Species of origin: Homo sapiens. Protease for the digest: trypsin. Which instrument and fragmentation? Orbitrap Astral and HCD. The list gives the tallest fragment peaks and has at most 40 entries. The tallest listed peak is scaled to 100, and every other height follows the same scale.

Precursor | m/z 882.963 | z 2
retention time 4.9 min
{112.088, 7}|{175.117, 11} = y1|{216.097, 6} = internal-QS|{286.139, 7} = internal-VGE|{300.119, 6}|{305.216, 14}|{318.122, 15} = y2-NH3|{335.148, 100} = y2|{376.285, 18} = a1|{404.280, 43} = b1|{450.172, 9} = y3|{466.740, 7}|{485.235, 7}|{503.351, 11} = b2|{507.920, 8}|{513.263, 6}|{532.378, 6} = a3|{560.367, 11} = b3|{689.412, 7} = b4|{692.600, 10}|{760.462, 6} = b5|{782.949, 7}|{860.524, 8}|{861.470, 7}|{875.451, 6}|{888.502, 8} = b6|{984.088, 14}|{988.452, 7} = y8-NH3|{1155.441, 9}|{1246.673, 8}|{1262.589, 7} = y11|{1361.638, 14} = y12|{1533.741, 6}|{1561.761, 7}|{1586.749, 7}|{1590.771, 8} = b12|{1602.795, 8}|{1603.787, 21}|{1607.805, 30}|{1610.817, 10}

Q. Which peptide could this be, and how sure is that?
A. (+304.21)-VVGEAQVQSLDC(+57.02)R (almost certain, 99%)

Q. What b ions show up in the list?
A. b1, b2, b3, b4, b5, b6 and b12.

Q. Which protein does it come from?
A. Interferon regulatory factor 9 (IRF9, Q00978), residues 230 to 242.

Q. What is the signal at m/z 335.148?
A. mz=335.148; ion=y2; description=the last 2 residues (CR), charge 1+